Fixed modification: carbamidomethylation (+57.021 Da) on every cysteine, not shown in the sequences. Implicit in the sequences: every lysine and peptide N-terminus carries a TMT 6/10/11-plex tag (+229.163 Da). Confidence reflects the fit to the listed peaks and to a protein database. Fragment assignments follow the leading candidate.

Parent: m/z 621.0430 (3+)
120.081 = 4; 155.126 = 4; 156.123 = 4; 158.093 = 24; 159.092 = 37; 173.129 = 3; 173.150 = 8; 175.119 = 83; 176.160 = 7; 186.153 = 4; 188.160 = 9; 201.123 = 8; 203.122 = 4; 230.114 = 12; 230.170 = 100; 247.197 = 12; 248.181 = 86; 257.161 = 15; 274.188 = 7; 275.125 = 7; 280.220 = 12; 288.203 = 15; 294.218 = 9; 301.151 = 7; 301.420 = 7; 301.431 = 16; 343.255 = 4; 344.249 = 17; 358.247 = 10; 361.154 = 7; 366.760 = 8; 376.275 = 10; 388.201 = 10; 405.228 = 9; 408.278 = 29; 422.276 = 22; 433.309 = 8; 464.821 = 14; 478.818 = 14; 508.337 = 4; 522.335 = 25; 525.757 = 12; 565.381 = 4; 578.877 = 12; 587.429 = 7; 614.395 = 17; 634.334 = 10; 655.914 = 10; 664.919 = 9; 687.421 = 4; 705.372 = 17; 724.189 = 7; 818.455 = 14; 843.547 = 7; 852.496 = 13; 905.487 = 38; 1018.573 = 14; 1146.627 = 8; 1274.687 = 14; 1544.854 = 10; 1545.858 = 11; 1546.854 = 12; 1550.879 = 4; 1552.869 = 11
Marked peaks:
m/z 158.093: y1-NH3
m/z 173.129: int IS-CO
m/z 175.119: y1
m/z 201.123: int IS
m/z 230.114: int TQ
m/z 230.170: intact tag
m/z 257.161: y2-NH3
m/z 274.188: y2
m/z 294.218: b1++
m/z 301.151: int ATQ
m/z 358.247: b2++
m/z 361.154: int TQM
m/z 388.201: y3-NH3
m/z 405.228: y3
m/z 422.276: b3++
m/z 478.818: b4++
m/z 522.335: b5++
m/z 578.877: b6++
m/z 587.429: b1
m/z 614.395: b7++
m/z 634.334: y5
m/z 655.914: b8-H2O++
m/z 664.919: b8++
m/z 705.372: y6
m/z 818.455: y7
m/z 843.547: b3
m/z 905.487: y8
m/z 1018.573: y9
m/z 1146.627: y10
m/z 1274.687: y11
Match: KQQISLATQMVR 99%
Modifications: only the fixed ones; Elemental formula: C75[13C]8H147N21[15N]2O22S; Theoretical neutral mass: 1860.1021 Da; Mass error: +2.7 ppm; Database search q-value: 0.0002; Protein: T-complex protein 1 subunit epsilon (Cct5, P80316); Precursor neutral mass: 1860.107 Da

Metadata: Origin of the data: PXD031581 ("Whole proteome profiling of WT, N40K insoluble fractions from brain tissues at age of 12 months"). Sampled organism(s): Mus musculus. The sample: run type: fraction series; material: hippocampus; time: 12 months of age; extract: RIPA-insoluble fraction (8 M urea, 2% SDS); tmt mix: wild type and N40K transgenic; fraction: 30. The peptides come from proteins digested with trypsin. The peptide ions were fragmented by HCD; the mass spectrometer was Q Exactive HF.